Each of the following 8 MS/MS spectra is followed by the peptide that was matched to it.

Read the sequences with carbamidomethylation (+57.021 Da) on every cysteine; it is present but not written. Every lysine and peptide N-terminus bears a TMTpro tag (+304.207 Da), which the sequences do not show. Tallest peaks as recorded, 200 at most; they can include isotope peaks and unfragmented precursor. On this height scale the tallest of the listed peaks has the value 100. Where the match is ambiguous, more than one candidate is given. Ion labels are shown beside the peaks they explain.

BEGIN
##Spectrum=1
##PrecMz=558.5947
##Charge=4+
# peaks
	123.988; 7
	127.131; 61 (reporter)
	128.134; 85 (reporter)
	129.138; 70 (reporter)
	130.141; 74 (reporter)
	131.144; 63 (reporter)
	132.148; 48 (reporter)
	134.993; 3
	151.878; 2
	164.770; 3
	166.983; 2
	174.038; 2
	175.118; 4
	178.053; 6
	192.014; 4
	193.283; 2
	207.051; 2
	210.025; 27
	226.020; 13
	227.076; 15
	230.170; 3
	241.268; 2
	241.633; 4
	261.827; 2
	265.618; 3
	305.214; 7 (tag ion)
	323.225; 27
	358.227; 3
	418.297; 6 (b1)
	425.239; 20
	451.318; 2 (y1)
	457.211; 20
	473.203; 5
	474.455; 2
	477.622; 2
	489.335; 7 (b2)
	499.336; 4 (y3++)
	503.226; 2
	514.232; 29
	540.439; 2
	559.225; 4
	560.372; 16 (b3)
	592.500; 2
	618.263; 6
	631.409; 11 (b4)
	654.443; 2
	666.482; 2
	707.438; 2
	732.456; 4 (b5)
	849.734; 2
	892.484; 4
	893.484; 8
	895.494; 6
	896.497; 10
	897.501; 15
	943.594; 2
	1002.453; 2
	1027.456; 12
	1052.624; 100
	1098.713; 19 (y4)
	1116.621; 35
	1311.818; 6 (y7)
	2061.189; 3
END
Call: LAAATSTGGVTNKK
Certainty: 90%
Not ruled out: none

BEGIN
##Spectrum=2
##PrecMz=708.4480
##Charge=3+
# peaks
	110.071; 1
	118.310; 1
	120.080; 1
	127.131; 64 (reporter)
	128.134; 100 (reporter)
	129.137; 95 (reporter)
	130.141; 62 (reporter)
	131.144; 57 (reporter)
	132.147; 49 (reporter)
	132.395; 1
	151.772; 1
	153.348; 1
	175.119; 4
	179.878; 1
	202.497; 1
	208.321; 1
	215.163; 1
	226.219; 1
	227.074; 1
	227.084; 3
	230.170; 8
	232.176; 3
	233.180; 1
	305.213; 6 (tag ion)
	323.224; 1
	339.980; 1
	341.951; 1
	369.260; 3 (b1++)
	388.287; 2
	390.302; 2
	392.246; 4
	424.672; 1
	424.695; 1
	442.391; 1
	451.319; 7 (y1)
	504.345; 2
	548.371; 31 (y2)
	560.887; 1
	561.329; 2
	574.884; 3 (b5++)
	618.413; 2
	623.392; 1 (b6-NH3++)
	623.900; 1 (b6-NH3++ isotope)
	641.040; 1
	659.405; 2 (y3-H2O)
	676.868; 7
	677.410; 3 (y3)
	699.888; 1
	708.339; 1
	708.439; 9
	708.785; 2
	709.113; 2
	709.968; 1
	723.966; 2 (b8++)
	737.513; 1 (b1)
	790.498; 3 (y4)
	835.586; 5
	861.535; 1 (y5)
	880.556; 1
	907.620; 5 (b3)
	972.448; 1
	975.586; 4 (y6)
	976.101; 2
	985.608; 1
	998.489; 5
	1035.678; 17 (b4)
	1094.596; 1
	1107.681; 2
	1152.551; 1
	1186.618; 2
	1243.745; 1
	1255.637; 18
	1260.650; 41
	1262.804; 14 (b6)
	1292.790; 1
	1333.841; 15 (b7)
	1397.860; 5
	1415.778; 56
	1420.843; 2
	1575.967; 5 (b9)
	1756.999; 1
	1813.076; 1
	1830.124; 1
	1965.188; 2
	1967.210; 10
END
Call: KVAQINALEPK
Certainty: 99%
Not ruled out: none

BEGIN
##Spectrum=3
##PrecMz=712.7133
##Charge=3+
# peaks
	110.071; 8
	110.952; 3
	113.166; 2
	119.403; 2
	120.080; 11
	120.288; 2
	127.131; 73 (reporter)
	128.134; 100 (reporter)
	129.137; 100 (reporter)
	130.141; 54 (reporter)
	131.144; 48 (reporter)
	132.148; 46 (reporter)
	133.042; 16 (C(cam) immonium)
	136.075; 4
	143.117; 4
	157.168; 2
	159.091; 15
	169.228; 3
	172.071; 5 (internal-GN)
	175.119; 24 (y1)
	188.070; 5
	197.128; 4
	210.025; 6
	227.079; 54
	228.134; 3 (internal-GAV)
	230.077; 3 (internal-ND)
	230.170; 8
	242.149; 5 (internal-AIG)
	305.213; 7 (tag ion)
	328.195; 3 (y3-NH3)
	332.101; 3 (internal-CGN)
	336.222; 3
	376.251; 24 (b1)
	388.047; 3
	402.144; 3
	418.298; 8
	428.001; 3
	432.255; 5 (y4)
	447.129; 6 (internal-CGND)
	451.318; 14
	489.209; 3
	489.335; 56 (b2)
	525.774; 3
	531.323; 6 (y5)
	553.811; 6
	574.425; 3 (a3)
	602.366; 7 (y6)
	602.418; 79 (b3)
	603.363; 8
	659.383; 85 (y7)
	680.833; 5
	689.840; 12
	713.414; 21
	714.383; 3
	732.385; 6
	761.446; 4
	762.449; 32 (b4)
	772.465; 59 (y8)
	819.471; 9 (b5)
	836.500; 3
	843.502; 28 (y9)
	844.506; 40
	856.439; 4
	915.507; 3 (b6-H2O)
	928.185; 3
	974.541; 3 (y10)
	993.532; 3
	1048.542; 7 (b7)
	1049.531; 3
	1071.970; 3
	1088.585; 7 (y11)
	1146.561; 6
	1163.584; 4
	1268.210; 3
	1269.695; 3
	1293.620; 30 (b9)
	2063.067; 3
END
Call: ALLCGNDNMAIGAVSAVR
Certainty: 99%
Not ruled out: none

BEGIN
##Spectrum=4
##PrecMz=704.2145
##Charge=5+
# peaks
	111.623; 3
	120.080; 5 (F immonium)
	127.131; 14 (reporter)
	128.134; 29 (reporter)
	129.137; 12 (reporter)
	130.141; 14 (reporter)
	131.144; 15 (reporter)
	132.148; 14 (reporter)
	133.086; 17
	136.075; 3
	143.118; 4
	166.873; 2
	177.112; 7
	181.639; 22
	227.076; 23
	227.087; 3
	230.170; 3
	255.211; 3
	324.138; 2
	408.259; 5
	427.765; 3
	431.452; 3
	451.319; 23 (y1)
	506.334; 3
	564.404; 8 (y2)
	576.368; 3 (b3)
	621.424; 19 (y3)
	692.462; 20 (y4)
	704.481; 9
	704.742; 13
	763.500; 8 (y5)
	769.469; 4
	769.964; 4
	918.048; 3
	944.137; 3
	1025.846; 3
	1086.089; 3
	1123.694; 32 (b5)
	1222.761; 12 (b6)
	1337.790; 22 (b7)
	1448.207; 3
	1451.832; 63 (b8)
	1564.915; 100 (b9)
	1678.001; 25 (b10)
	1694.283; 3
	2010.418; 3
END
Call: SLADKVDNLIVGGGIANTFM[Oxidation]LAAGLK
Certainty: 90%
Not ruled out: none

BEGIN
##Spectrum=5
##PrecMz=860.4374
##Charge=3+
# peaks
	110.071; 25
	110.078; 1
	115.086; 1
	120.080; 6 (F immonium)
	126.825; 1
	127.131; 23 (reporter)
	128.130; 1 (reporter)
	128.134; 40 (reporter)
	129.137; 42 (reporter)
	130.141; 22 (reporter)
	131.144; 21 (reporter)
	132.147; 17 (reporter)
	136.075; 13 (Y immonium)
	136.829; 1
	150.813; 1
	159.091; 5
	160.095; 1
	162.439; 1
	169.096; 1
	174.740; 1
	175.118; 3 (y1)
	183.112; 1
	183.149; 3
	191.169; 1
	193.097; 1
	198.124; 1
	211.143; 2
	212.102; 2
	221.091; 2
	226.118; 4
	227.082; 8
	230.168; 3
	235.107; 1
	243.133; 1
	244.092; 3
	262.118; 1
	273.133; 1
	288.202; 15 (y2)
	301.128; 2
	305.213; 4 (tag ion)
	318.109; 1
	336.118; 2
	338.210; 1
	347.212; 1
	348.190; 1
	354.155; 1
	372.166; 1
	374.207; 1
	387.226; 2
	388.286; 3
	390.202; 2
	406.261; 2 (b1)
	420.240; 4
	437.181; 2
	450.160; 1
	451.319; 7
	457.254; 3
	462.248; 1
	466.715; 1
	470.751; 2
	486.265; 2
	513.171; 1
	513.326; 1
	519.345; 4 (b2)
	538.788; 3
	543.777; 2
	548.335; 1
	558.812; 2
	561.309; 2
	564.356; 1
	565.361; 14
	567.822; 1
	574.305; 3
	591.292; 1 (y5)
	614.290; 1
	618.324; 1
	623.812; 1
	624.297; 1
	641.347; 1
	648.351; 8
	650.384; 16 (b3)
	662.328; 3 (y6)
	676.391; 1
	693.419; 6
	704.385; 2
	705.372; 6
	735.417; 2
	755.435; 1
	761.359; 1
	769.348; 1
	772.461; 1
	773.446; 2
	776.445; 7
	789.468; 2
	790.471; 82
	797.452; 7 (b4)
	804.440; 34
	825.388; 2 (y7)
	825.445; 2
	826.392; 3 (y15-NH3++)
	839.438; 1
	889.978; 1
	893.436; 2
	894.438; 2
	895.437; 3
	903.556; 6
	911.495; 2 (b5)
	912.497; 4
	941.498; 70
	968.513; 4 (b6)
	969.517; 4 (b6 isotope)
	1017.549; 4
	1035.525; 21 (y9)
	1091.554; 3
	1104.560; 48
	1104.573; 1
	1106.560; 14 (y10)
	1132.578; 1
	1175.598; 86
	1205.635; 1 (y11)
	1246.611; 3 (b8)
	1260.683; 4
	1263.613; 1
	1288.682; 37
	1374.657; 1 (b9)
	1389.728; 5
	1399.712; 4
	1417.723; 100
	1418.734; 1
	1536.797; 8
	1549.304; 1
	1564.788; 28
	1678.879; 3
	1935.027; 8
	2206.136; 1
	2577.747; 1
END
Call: TLMFNGYDQVAPLYAGMDLR
Certainty: 90%
Not ruled out: none

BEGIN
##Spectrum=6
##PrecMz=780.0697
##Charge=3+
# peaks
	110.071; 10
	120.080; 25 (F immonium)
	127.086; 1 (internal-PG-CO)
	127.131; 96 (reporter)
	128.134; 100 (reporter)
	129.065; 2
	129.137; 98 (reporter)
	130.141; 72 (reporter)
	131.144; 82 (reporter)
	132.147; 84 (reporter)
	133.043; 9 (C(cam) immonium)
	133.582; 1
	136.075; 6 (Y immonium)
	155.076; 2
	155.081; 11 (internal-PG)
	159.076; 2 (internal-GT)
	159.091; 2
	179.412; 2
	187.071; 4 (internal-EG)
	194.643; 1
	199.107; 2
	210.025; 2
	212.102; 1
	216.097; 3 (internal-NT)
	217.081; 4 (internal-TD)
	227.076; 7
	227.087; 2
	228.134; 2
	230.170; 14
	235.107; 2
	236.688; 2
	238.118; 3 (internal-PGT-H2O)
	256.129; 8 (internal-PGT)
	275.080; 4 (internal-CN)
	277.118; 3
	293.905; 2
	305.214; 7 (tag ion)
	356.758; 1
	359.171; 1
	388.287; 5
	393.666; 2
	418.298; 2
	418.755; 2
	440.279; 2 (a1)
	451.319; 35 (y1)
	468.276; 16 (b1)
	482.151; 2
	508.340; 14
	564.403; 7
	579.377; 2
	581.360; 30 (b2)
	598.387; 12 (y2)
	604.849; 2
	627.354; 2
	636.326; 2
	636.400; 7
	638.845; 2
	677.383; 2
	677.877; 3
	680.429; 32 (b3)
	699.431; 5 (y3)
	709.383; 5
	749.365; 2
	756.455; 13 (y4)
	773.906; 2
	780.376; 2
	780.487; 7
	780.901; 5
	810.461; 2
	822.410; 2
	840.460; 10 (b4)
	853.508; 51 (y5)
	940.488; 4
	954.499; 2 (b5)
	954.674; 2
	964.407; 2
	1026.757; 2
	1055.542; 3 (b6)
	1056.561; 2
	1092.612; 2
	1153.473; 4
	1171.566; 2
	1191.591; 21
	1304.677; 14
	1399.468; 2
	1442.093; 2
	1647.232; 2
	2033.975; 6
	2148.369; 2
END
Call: YLVCNTDEGEPGTFK
Certainty: 99%
Not ruled out: none

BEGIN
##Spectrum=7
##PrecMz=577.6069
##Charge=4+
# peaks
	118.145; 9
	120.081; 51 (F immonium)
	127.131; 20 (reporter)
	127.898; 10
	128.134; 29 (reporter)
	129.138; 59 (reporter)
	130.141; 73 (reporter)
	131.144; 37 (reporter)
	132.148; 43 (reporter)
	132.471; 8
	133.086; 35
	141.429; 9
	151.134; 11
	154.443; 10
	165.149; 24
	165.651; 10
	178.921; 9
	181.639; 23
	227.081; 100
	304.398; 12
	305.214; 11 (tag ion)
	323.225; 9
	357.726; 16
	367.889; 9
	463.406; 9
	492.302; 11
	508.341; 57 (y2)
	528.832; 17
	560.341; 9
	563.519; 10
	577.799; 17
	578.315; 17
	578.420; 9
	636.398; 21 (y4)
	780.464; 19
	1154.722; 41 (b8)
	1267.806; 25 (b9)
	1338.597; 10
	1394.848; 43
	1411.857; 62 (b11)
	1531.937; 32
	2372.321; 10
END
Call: SRPLPVTVLSGFLGAGK
Certainty: 90%
Not ruled out: none

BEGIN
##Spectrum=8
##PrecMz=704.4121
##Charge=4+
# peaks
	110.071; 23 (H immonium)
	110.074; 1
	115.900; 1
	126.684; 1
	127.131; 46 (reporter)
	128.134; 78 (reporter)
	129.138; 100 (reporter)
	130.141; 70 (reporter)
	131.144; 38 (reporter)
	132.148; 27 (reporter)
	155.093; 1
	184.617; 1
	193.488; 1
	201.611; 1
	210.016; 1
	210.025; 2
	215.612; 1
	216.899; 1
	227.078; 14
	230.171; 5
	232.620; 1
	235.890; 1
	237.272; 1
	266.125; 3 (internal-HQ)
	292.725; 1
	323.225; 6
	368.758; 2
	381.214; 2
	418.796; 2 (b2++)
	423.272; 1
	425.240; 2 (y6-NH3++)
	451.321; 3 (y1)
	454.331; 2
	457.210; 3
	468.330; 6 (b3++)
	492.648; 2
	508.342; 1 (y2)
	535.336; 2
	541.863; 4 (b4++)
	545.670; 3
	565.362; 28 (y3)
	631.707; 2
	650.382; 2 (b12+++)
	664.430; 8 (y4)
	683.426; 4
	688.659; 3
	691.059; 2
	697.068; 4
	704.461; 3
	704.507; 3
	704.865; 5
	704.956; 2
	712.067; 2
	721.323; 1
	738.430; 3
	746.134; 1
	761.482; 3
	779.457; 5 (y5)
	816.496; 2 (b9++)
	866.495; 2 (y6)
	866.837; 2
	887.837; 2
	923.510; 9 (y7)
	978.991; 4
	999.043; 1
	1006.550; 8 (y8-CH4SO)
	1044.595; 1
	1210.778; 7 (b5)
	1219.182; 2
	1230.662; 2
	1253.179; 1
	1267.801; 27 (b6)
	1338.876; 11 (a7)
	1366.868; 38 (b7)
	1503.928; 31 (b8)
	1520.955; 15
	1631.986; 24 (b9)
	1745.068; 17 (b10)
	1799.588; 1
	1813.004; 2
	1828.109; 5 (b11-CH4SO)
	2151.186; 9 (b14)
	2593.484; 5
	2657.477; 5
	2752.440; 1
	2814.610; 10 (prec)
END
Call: KVVFQGVHQLM[Oxidation]GSDVGGK
Certainty: 99%
Not ruled out: none

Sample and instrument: Protease used: trypsin. Source instrument: Orbitrap Exploris 480. Peaks come from MaxQuant's processed lists, in which most multiply charged fragments are given as 1+.